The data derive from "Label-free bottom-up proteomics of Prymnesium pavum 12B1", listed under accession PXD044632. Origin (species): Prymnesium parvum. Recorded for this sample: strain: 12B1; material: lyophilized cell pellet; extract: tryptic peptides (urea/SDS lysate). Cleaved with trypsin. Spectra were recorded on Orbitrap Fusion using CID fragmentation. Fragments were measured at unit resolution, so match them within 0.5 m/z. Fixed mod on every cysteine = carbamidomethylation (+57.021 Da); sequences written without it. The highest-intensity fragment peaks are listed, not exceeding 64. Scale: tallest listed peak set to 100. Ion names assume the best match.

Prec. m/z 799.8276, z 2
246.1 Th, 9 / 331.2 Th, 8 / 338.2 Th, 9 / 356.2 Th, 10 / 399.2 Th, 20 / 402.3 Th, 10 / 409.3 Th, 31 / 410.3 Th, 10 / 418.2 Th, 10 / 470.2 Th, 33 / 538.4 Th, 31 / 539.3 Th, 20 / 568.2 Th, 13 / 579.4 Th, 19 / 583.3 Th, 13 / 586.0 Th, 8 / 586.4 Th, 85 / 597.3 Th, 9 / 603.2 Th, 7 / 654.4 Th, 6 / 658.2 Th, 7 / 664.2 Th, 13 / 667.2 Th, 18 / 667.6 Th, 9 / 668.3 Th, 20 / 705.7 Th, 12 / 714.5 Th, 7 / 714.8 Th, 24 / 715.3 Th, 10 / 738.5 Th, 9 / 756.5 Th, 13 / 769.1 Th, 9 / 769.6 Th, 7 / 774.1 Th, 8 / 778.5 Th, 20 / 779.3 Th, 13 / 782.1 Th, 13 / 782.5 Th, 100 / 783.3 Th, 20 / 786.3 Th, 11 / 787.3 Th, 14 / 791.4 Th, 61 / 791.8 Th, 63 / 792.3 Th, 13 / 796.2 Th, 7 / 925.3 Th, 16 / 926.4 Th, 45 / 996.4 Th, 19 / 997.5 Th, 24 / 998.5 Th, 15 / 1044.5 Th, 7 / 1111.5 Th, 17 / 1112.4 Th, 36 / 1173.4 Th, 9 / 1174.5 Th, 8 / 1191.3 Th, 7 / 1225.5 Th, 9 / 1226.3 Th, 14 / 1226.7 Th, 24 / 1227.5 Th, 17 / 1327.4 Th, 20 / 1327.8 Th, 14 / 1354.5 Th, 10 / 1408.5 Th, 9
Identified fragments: b_6-NH3 586.4, precursor-NH3++ 791.8, b_5-H2O 470.2, y_3 409.3, y_4 538.4, y_8 996.4, y_5 667.2, y_9 1111.5, y_7 925.3, b_8-NH3 786.3, y_3 isotope 410.3, b_4-H2O 356.2, b_11-NH3 1173.4, y_10 1225.5, y_2 246.1, b_11-NH3 isotope 1174.5, y_12++ 714.5, y_6 796.2, b_6 603.2, b_10-NH3 1044.5
ID: GNTTNDAEEEEYAR [firm]
Modified residues: none
Explained intensity: 34%
Cleavages seen: 10 of 13
Order not fixed by the main ion series: G1-N2, A13-R14